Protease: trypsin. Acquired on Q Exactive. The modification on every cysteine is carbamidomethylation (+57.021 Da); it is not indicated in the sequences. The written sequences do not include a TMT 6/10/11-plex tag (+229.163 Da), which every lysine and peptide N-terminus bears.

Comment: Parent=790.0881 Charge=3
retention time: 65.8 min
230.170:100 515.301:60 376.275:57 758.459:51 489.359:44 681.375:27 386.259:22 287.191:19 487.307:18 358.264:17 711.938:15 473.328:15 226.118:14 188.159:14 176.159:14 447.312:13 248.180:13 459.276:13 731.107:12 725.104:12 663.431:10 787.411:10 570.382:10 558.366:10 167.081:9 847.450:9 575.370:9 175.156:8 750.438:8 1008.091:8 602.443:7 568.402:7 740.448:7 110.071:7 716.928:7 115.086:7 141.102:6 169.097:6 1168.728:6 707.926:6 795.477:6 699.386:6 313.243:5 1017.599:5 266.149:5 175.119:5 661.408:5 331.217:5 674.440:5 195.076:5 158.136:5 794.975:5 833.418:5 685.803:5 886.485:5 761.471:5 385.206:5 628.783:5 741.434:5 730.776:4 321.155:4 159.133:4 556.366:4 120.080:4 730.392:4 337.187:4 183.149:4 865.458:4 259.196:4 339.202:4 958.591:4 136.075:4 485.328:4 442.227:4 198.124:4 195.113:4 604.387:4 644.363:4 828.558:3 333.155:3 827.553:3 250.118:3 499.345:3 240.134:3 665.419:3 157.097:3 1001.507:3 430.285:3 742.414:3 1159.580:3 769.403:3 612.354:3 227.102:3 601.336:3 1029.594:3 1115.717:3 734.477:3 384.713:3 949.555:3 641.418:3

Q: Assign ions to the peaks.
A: y1 +K at 376.275; y2 +I at 489.359; y3 +D at 604.387; y4 +G at 661.408; y5 +P at 758.459; y6 +K at 1115.717; y6 2+ at 558.366; y8 2+ +PI at 663.431; b1 +G at 287.191; b2 +V at 386.259; b3 +E at 515.301; b4 +P at 612.354; y5-H2O at 740.448; y5-NH3 at 741.434; b5-H3PO4 at 681.375; a1 at 259.196; a2 at 358.264; a3 at 487.307; int. PIK at 568.402; intact tag at 230.170

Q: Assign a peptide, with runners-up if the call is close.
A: GVEPS[Phospho]PS[Phospho]PIKPGDIK
Confidence in the match: confident

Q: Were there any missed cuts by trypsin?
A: There are none.

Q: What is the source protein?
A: Ubiquitin recognition factor in ER-associated degradation protein 1 (UFD1, Q92890), residues 241 to 255.

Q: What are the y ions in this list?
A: y1, y2, y3, y4, y5, y6 and y8.